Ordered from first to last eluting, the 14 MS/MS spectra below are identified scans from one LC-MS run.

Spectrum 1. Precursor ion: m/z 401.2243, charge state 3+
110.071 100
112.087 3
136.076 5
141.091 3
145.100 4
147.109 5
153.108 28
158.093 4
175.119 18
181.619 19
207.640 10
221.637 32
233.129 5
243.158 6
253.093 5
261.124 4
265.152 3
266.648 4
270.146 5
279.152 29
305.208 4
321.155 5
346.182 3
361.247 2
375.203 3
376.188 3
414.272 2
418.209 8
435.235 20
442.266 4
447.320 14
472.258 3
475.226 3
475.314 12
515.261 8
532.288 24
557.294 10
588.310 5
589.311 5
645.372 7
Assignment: (+304.21)-HDLPPYR
Est. probability: 0.98
Precursor mass error: -3.9 ppm
Precursor neutral mass: 1200.651 Da
Fragment matches:
110.071 100 H immonium
112.087 3 R-NH3 immonium
136.076 5 Y immonium
141.091 3 ?
145.100 4 ?
147.109 5 ?
153.108 28 ?
158.093 4 y1-NH3
175.119 18 y1
181.619 19 ?
207.640 10 ?
221.637 32 b1 2+
233.129 5 int PY-CO
243.158 6 ?
253.093 5 ?
261.124 4 int PY
265.152 3 ?
266.648 4 y4 2+
270.146 5 b2-H2O 2+
279.152 29 b2 2+
305.208 4 ?
321.155 5 y2-NH3
346.182 3 ?
361.247 2 ?
375.203 3 ?
376.188 3 ?
414.272 2 a1
418.209 8 y3-NH3
435.235 20 y3
442.266 4 b1
447.320 14 ?
472.258 3 ?
475.226 3 ?
475.314 12 ?
515.261 8 y4-NH3
532.288 24 y4
557.294 10 b2
588.310 5 ?
589.311 5 ?
645.372 7 y5

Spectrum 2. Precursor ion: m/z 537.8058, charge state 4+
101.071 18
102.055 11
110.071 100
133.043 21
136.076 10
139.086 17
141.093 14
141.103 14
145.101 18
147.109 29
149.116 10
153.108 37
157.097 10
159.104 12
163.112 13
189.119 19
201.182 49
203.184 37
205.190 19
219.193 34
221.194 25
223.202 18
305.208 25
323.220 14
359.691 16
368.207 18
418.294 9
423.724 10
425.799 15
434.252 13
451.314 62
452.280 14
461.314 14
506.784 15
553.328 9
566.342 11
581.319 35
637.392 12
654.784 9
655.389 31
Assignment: (+304.21)-LK(+304.21)AEGSDLC(+57.02)DK(+304.21)
Est. probability: 0.99
Precursor mass error: -3.9 ppm
Precursor neutral mass: 2147.194 Da
Fragment matches:
101.071 18 ?
102.055 11 E immonium
110.071 100 ?
133.043 21 C(cam) immonium
136.076 10 ?
139.086 17 ?
141.093 14 ?
141.103 14 ?
145.101 18 ?
147.109 29 ?
149.116 10 ?
153.108 37 ?
157.097 10 ?
159.104 12 ?
163.112 13 ?
189.119 19 ?
201.182 49 ?
203.184 37 ?
205.190 19 ?
219.193 34 ?
221.194 25 ?
223.202 18 ?
305.208 25 whole tag
323.220 14 ?
359.691 16 ?
368.207 18 ?
418.294 9 b1
423.724 10 ?
425.799 15 b2 2+
434.252 13 ?
451.314 62 y1
452.280 14 ?
461.314 14 b3 2+
506.784 15 ?
553.328 9 ?
566.342 11 y2
581.319 35 ?
637.392 12 ?
654.784 9 ?
655.389 31 b7 2+

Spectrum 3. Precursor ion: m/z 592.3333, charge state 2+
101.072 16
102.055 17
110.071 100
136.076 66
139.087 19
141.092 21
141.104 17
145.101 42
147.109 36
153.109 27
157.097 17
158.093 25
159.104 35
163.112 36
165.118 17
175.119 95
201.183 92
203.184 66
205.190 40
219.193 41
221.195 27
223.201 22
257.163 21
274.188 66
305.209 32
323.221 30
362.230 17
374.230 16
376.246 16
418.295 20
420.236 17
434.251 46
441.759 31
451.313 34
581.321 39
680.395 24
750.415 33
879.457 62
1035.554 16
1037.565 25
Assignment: (+304.21)-EFVTEVR
Est. probability: 0.95
Precursor mass error: -2.6 ppm
Precursor neutral mass: 1182.652 Da
Fragment matches:
101.072 16 ?
102.055 17 E immonium
110.071 100 ?
136.076 66 ?
139.087 19 ?
141.092 21 ?
141.104 17 ?
145.101 42 ?
147.109 36 ?
153.109 27 ?
157.097 17 ?
158.093 25 y1-NH3
159.104 35 ?
163.112 36 ?
165.118 17 ?
175.119 95 y1
201.183 92 ?
203.184 66 ?
205.190 40 ?
219.193 41 ?
221.195 27 ?
223.201 22 ?
257.163 21 y2-NH3
274.188 66 y2
305.209 32 ?
323.221 30 ?
362.230 17 ?
374.230 16 ?
376.246 16 ?
418.295 20 ?
420.236 17 ?
434.251 46 b1
441.759 31 ?
451.313 34 ?
581.321 39 b2
680.395 24 b3
750.415 33 y6
879.457 62 ?
1035.554 16 ?
1037.565 25 ?

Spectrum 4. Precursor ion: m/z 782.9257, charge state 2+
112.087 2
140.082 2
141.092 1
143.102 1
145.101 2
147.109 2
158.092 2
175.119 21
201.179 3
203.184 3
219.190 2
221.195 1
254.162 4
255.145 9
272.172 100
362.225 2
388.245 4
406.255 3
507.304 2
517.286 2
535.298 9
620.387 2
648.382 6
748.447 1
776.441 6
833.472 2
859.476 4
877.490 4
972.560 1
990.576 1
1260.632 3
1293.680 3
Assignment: (+304.21)-TELQTITSDPR
Est. probability: 0.99
Precursor mass error: -2.7 ppm
Precursor neutral mass: 1563.837 Da
Fragment matches:
112.087 2 R-NH3 immonium
140.082 2 ?
141.092 1 ?
143.102 1 ?
145.101 2 ?
147.109 2 ?
158.092 2 y1-NH3
175.119 21 y1
201.179 3 ?
203.184 3 ?
219.190 2 ?
221.195 1 ?
254.162 4 y2-H2O
255.145 9 y2-NH3
272.172 100 y2
362.225 2 ?
388.245 4 ?
406.255 3 b1
507.304 2 a2
517.286 2 b2-H2O
535.298 9 b2
620.387 2 a3
648.382 6 b3
748.447 1 a4
776.441 6 b4
833.472 2 ?
859.476 4 b5-H2O
877.490 4 b5
972.560 1 b6-H2O
990.576 1 b6
1260.632 3 ?
1293.680 3 b9

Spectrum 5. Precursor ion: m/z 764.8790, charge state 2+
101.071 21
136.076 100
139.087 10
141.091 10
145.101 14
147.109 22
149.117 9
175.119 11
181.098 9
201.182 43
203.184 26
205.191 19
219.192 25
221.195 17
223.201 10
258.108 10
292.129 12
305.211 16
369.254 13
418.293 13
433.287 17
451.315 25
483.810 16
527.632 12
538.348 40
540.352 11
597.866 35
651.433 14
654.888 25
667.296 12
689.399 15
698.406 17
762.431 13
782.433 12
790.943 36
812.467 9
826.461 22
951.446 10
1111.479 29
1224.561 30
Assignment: (+304.21)-IC(+57.02)ANVFC(+57.02)GAGR
Est. probability: 0.90
Precursor mass error: -10.4 ppm
Precursor neutral mass: 1527.743 Da
Fragment matches:
101.071 21 ?
136.076 100 ?
139.087 10 ?
141.091 10 ?
145.101 14 ?
147.109 22 ?
149.117 9 ?
175.119 11 y1
181.098 9 ?
201.182 43 ?
203.184 26 ?
205.191 19 ?
219.192 25 ?
221.195 17 ?
223.201 10 ?
258.108 10 ?
292.129 12 ?
305.211 16 whole tag
369.254 13 ?
418.293 13 b1
433.287 17 ?
451.315 25 ?
483.810 16 ?
527.632 12 ?
538.348 40 ?
540.352 11 ?
597.866 35 ?
651.433 14 ?
654.888 25 ?
667.296 12 y6
689.399 15 ?
698.406 17 ?
762.431 13 ?
782.433 12 ?
790.943 36 ?
812.467 9 ?
826.461 22 ?
951.446 10 y9
1111.479 29 y10
1224.561 30 ?

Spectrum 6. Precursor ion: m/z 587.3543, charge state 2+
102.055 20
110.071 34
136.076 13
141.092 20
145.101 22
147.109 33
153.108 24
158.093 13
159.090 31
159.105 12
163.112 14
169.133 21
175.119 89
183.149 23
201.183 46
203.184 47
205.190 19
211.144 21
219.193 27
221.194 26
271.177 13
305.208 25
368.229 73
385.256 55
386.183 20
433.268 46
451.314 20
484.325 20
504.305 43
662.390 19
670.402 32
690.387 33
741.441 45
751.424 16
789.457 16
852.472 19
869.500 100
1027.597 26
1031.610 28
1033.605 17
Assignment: (+304.21)-QAWVPLR
Est. probability: 0.98
Precursor mass error: -2.8 ppm
Precursor neutral mass: 1172.694 Da
Fragment matches:
102.055 20 ?
110.071 34 ?
136.076 13 ?
141.092 20 ?
145.101 22 ?
147.109 33 ?
153.108 24 ?
158.093 13 y1-NH3
159.090 31 W immonium
159.105 12 ?
163.112 14 ?
169.133 21 ?
175.119 89 y1
183.149 23 int PL-CO
201.183 46 ?
203.184 47 ?
205.190 19 ?
211.144 21 int PL
219.193 27 ?
221.194 26 ?
271.177 13 y2-NH3
305.208 25 ?
368.229 73 y3-NH3
385.256 55 y3
386.183 20 ?
433.268 46 b1
451.314 20 ?
484.325 20 y4
504.305 43 b2
662.390 19 a3
670.402 32 y5
690.387 33 b3
741.441 45 y6
751.424 16 ?
789.457 16 b4
852.472 19 ?
869.500 100 ?
1027.597 26 ?
1031.610 28 ?
1033.605 17 ?

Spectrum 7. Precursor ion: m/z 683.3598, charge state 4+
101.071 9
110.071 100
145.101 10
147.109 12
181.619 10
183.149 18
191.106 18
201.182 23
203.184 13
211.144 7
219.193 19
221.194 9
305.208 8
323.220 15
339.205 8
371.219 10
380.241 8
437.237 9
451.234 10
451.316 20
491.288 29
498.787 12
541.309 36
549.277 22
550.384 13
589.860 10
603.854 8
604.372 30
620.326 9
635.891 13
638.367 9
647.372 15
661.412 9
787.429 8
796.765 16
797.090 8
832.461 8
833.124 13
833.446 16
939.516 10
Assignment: (+304.21)-WLHC(+57.02)MTDDPPTVK(+304.21)PPTAR
Est. probability: 0.90
Precursor mass error: -5.2 ppm
Precursor neutral mass: 2729.410 Da
Fragment matches:
101.071 9 ?
110.071 100 H immonium
145.101 10 ?
147.109 12 ?
181.619 10 ?
183.149 18 ?
191.106 18 ?
201.182 23 ?
203.184 13 ?
211.144 7 ?
219.193 19 ?
221.194 9 ?
305.208 8 ?
323.220 15 ?
339.205 8 ?
371.219 10 b3 2+
380.241 8 ?
437.237 9 ?
451.234 10 b4 2+
451.316 20 ?
491.288 29 b1
498.787 12 ?
541.309 36 y5
549.277 22 ?
550.384 13 ?
589.860 10 ?
603.854 8 ?
604.372 30 b2
620.326 9 ?
635.891 13 y9 2+
638.367 9 ?
647.372 15 ?
661.412 9 ?
787.429 8 ?
796.765 16 ?
797.090 8 ?
832.461 8 ?
833.124 13 ?
833.446 16 ?
939.516 10 ?

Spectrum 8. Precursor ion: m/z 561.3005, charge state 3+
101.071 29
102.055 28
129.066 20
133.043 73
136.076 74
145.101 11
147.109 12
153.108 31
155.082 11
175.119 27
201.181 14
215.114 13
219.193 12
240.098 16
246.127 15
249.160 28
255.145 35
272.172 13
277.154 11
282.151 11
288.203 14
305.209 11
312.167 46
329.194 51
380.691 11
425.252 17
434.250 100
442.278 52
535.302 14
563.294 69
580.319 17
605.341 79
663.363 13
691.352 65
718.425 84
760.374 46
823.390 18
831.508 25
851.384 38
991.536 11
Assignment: (+304.21)-EEQC(+57.02)ILYLGPR
Est. probability: 0.99
Precursor mass error: -0.9 ppm
Precursor neutral mass: 1680.880 Da
Fragment matches:
101.071 29 Q immonium
102.055 28 E immonium
129.066 20 ?
133.043 73 C(cam) immonium
136.076 74 Y immonium
145.101 11 ?
147.109 12 ?
153.108 31 ?
155.082 11 int GP
175.119 27 y1
201.181 14 ?
215.114 13 ?
219.193 12 ?
240.098 16 ?
246.127 15 ?
249.160 28 int LY-CO
255.145 35 y2-NH3
272.172 13 y2
277.154 11 int LY
282.151 11 ?
288.203 14 ?
305.209 11 ?
312.167 46 y3-NH3
329.194 51 y3
380.691 11 ?
425.252 17 y4-NH3
434.250 100 b1
442.278 52 y4
535.302 14 a2
563.294 69 b2
580.319 17 ?
605.341 79 y5
663.363 13 a3
691.352 65 b3
718.425 84 y6
760.374 46 ?
823.390 18 a4
831.508 25 y7
851.384 38 b4
991.536 11 y8

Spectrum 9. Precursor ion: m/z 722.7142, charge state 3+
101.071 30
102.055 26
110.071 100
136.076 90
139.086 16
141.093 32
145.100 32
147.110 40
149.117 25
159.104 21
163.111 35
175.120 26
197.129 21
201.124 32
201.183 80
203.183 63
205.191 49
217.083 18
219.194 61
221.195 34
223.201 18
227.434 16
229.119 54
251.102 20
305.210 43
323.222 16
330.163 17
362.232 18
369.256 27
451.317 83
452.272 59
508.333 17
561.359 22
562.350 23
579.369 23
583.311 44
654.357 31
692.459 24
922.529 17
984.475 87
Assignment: (+304.21)-FMATNDLM(+15.99)TELQK(+304.21)
Est. probability: 0.99
Precursor mass error: -5.3 ppm
Precursor neutral mass: 2165.121 Da
Fragment matches:
101.071 30 Q immonium
102.055 26 E immonium
110.071 100 ?
136.076 90 ?
139.086 16 ?
141.093 32 ?
145.100 32 ?
147.110 40 ?
149.117 25 ?
159.104 21 ?
163.111 35 ?
175.120 26 ?
197.129 21 ?
201.124 32 ?
201.183 80 ?
203.183 63 ?
205.191 49 ?
217.083 18 ?
219.194 61 ?
221.195 34 ?
223.201 18 ?
227.434 16 ?
229.119 54 ?
251.102 20 ?
305.210 43 whole tag
323.222 16 ?
330.163 17 ?
362.232 18 ?
369.256 27 ?
451.317 83 y1
452.272 59 ?
508.333 17 ?
561.359 22 ?
562.350 23 y2-NH3
579.369 23 ?
583.311 44 ?
654.357 31 b3
692.459 24 y3
922.529 17 ?
984.475 87 b6

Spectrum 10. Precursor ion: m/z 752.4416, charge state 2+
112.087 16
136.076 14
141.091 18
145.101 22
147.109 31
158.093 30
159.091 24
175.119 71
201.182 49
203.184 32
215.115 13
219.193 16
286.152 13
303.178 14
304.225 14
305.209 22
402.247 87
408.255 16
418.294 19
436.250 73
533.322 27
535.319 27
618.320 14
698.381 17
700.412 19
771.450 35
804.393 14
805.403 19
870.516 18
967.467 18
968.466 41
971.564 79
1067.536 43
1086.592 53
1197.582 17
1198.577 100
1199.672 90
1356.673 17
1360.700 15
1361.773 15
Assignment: (+304.21)-LDTVAGGLQGLR
Est. probability: 0.99
Precursor mass error: -2.5 ppm
Precursor neutral mass: 1502.869 Da
Fragment matches:
112.087 16 R-NH3 immonium
136.076 14 ?
141.091 18 ?
145.101 22 ?
147.109 31 ?
158.093 30 y1-NH3
159.091 24 ?
175.119 71 y1
201.182 49 ?
203.184 32 ?
215.115 13 ?
219.193 16 ?
286.152 13 ?
303.178 14 ?
304.225 14 ?
305.209 22 ?
402.247 87 ?
408.255 16 ?
418.294 19 b1
436.250 73 ?
533.322 27 b2
535.319 27 ?
618.320 14 ?
698.381 17 ?
700.412 19 y7
771.450 35 y8
804.393 14 ?
805.403 19 ?
870.516 18 y9
967.467 18 ?
968.466 41 ?
971.564 79 y10
1067.536 43 ?
1086.592 53 y11
1197.582 17 ?
1198.577 100 ?
1199.672 90 ?
1356.673 17 ?
1360.700 15 ?
1361.773 15 ?
Another precursor seems to contribute: (+304.21)-MVYWTDVAGR (2+, m/z 751.39): 303.18 [y3]; 402.25 [y4]; 535.32 [b2]; 618.32 [y6]; 698.38 [b3]; 967.47 [y8]

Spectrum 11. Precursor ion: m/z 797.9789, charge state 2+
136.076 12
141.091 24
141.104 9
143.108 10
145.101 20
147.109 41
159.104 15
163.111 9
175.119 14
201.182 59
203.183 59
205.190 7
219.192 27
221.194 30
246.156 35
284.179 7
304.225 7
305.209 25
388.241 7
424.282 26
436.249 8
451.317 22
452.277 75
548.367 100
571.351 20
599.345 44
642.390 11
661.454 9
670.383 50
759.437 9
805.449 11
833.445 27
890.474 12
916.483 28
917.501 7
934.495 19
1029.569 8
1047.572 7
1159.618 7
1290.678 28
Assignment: (+304.21)-FFAYTLPK(+304.21)
Est. probability: 0.99
Precursor mass error: +3.3 ppm
Precursor neutral mass: 1593.943 Da
Fragment matches:
136.076 12 Y immonium
141.091 24 ?
141.104 9 ?
143.108 10 ?
145.101 20 ?
147.109 41 ?
159.104 15 ?
163.111 9 ?
175.119 14 ?
201.182 59 ?
203.183 59 ?
205.190 7 ?
219.192 27 ?
221.194 30 ?
246.156 35 ?
284.179 7 ?
304.225 7 ?
305.209 25 whole tag
388.241 7 ?
424.282 26 a1
436.249 8 ?
451.317 22 y1
452.277 75 b1
548.367 100 y2
571.351 20 a2
599.345 44 b2
642.390 11 a3
661.454 9 y3
670.383 50 b3
759.437 9 ?
805.449 11 a4
833.445 27 b4
890.474 12 ?
916.483 28 b5-H2O
917.501 7 ?
934.495 19 b5
1029.569 8 b6-H2O
1047.572 7 b6
1159.618 7 ?
1290.678 28 ?

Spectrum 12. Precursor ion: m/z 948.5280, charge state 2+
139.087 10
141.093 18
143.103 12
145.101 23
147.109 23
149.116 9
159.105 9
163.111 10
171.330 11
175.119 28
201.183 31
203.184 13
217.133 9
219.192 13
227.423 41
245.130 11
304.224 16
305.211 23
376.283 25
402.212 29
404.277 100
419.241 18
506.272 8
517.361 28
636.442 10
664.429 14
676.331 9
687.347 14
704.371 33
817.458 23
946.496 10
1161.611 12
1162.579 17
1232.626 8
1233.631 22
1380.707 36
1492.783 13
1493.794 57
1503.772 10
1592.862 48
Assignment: (+304.21)-VLFASQEIPTSPFR
Est. probability: 0.99
Precursor mass error: -2.4 ppm
Precursor neutral mass: 1895.041 Da
Fragment matches:
139.087 10 ?
141.093 18 ?
143.103 12 ?
145.101 23 ?
147.109 23 ?
149.116 9 ?
159.105 9 ?
163.111 10 ?
171.330 11 ?
175.119 28 y1
201.183 31 ?
203.184 13 ?
217.133 9 int PF-CO
219.192 13 ?
227.423 41 ?
245.130 11 int PF
304.224 16 ?
305.211 23 whole tag
376.283 25 a1
402.212 29 y3-NH3
404.277 100 b1
419.241 18 y3
506.272 8 y4
517.361 28 b2
636.442 10 a3
664.429 14 b3
676.331 9 ?
687.347 14 y6-NH3
704.371 33 y6
817.458 23 y7
946.496 10 y8
1161.611 12 ?
1162.579 17 ?
1232.626 8 y11
1233.631 22 ?
1380.707 36 ?
1492.783 13 y13
1493.794 57 ?
1503.772 10 ?
1592.862 48 ?

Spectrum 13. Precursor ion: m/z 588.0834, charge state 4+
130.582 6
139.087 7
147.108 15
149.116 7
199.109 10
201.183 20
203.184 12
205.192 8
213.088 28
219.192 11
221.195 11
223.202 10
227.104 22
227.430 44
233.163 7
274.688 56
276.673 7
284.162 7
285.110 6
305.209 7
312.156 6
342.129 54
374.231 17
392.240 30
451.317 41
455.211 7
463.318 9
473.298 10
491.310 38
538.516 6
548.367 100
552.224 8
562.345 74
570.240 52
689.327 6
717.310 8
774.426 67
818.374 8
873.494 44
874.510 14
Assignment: (+304.21)-SVAPDVPEDLDFLVPK(+304.21)
Est. probability: 0.90
Precursor mass error: -1.9 ppm
Precursor neutral mass: 2348.304 Da
Fragment matches:
130.582 6 ?
139.087 7 ?
147.108 15 ?
149.116 7 ?
199.109 10 ?
201.183 20 ?
203.184 12 ?
205.192 8 ?
213.088 28 int PD
219.192 11 ?
221.195 11 ?
223.202 10 ?
227.104 22 ?
227.430 44 ?
233.163 7 ?
274.688 56 y2 2+
276.673 7 ?
284.162 7 ?
285.110 6 ?
305.209 7 whole tag
312.156 6 int PDV
342.129 54 int PED
374.231 17 ?
392.240 30 b1
451.317 41 y1
455.211 7 int PEDL
463.318 9 a2
473.298 10 b2-H2O
491.310 38 b2
538.516 6 ?
548.367 100 y2
552.224 8 ?
562.345 74 b3
570.240 52 int PEDLD
689.327 6 ?
717.310 8 int PEDLDF
774.426 67 b5
818.374 8 ?
873.494 44 b6
874.510 14 ?

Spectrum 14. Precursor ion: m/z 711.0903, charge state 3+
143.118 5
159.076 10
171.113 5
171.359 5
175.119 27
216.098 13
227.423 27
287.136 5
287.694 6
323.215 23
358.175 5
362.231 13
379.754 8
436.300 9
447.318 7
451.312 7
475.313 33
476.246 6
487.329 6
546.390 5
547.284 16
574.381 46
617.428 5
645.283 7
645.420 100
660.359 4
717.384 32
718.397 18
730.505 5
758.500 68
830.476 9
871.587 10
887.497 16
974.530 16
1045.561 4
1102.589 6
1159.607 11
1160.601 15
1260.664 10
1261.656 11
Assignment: (+304.21)-GLVALITGGASGLGLATAER
Est. probability: 0.90
Precursor mass error: +8.2 ppm
Precursor neutral mass: 2130.249 Da
Fragment matches:
143.118 5 int VA-CO
159.076 10 int TG
171.113 5 int VA
171.359 5 ?
175.119 27 y1
216.098 13 int TGG
227.423 27 ?
287.136 5 y2-NH3
287.694 6 ?
323.215 23 ?
358.175 5 y3-NH3
362.231 13 b1
379.754 8 ?
436.300 9 ?
447.318 7 a2
451.312 7 ?
475.313 33 b2
476.246 6 y4
487.329 6 ?
546.390 5 a3
547.284 16 y5
574.381 46 b3
617.428 5 a4
645.283 7 ?
645.420 100 b4
660.359 4 y6
717.384 32 y7
718.397 18 ?
730.505 5 ?
758.500 68 b5
830.476 9 y8
871.587 10 b6
887.497 16 y9
974.530 16 y10
1045.561 4 y11
1102.589 6 y12
1159.607 11 y13
1160.601 15 y13 isotope
1260.664 10 y14
1261.656 11 ?

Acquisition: Organism(s): Capra hircus. Digestion of the proteins employed trypsin. The mass spectrometer used for acquisition was Q Exactive HF.